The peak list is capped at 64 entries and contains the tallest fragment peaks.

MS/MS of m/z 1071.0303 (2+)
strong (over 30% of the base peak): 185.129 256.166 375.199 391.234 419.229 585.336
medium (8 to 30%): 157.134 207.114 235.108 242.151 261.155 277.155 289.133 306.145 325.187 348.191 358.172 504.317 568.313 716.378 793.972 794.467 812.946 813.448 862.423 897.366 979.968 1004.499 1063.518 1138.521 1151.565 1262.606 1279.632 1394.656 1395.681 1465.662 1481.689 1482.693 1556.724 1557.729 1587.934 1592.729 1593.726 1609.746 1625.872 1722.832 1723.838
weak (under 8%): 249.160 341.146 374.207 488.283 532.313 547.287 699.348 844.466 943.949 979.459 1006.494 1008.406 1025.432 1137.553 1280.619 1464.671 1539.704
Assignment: IAAYLQSDQFC[Carbamidomethyl]KMPINNK
How sure: high
Also possible: none close
Modified residues: carbamidomethylation on C11; Monoisotopic mass: 2140.0445 Da; Error: +0.7 ppm; Intensity explained: 79%; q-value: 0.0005; Protein: Glutathione S-transferase Mu 3 (GSTM3, P21266); Protein positions: 198-215
Explained peaks: 157.134 (a2+), 185.129 (b2+), 207.114 (int. AY-CO), 235.108 (int. AY), 242.151 (int. LQ), 249.160 (int. YL-CO), 256.166 (b3+), 261.155 (y2+), 277.155 (int. YL), 289.133 (int. C[Carbamidomethyl]K), 306.145 (int. AAY), 325.187 (int. PIN), 348.191 (int. AYL), 358.172 (y3-NH3+), 375.199 (y3+), 391.234 (a4+), 419.229 (b4+), 488.283 (y4+), 504.317 (a5+), 532.313 (b5+), 568.313 (y5-NH3+), 585.336 (y5+), 699.348 (y6-NH3+), 716.378 (y6+), 844.466 (y7+), 862.423 (b8+), 1004.499 (y8+), 1137.553 (b10+), 1151.565 (y9+), 1262.606 (y10-NH3+), 1279.632 (y10+), 1394.656 (y11+), 1464.671 (y12-NH3+), 1481.689 (y12+), 1482.693 (y12+ isotope), 1539.704 (b13-NH3+), 1556.724 (b13+), 1557.729 (b13+ isotope), 1592.729 (y13-NH3+), 1593.726 (y13-NH3+ isotope), 1609.746 (y13+), 1722.832 (y14+), 1723.838 (y14+ isotope)

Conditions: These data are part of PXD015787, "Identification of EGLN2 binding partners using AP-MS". The sample was taken from Homo sapiens. Sample conditions: material: cell lysate GST pull-down; extract: GST affinity purification, tryptic peptides. Proteins were digested with trypsin. Acquisition details: instrument Q Exactive, fragmentation HCD.